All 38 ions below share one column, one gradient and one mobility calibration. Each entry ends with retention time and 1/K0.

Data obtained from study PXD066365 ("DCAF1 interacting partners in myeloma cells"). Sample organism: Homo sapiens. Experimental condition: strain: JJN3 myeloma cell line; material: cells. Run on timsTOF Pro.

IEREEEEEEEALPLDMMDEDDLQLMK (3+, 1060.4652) RT 103.0 min; 1/K0 = 1.030
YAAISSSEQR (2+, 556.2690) RT 34.0 min; 1/K0 = 0.850
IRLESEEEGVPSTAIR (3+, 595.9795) RT 61.2 min; 1/K0 = 0.886
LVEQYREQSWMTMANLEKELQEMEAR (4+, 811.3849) RT 105.0 min; 1/K0 = 0.982
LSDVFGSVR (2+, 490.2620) RT 61.8 min; 1/K0 = 0.814
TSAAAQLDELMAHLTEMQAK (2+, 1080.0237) RT 104.7 min; 1/K0 = 1.290
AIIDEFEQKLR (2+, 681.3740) RT 82.0 min; 1/K0 = 0.976
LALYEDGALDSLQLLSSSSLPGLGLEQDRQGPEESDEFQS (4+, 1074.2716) RT 114.1 min; 1/K0 = 1.034
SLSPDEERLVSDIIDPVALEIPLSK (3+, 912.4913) RT 111.9 min; 1/K0 = 0.994
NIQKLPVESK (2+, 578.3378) RT 37.9 min; 1/K0 = 0.879
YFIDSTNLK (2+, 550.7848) RT 64.8 min; 1/K0 = 0.876
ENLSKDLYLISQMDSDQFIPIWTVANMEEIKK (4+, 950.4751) RT 112.6 min; 1/K0 = 1.070
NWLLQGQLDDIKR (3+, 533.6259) RT 82.5 min; 1/K0 = 0.808
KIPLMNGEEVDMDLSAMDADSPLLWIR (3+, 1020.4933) RT 112.2 min; 1/K0 = 1.025
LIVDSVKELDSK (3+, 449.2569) RT 62.9 min; 1/K0 = 0.784
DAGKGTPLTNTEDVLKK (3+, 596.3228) RT 52.9 min; 1/K0 = 0.848
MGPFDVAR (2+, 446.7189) RT 60.8 min; 1/K0 = 0.801
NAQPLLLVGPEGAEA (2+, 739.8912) RT 92.9 min; 1/K0 = 0.998
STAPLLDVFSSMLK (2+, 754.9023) RT 113.4 min; 1/K0 = 0.999
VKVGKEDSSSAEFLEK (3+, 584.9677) RT 45.9 min; 1/K0 = 0.793
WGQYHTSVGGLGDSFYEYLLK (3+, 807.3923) RT 102.5 min; 1/K0 = 0.931
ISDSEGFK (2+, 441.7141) RT 35.5 min; 1/K0 = 0.772
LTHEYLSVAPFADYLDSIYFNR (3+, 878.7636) RT 110.5 min; 1/K0 = 0.966
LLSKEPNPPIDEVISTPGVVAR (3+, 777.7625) RT 85.2 min; 1/K0 = 0.893
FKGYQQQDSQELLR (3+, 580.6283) RT 53.2 min; 1/K0 = 0.813
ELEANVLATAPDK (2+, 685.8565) RT 64.1 min; 1/K0 = 0.958
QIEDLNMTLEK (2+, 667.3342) RT 69.7 min; 1/K0 = 0.945
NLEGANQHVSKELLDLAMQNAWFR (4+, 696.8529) RT 103.2 min; 1/K0 = 0.908
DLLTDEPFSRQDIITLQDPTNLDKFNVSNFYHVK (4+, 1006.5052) RT 106.5 min; 1/K0 = 1.156
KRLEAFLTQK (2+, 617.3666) RT 42.0 min; 1/K0 = 0.916
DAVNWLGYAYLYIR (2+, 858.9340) RT 112.5 min; 1/K0 = 1.104
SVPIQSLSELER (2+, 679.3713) RT 77.8 min; 1/K0 = 0.956
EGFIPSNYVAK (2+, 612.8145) RT 68.5 min; 1/K0 = 0.888
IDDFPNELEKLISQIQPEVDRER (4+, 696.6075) RT 109.9 min; 1/K0 = 0.920
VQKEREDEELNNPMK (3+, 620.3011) RT 37.9 min; 1/K0 = 0.817
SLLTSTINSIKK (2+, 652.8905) RT 69.7 min; 1/K0 = 0.960
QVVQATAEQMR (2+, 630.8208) RT 42.1 min; 1/K0 = 0.906
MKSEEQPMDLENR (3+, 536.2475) RT 43.5 min; 1/K0 = 0.754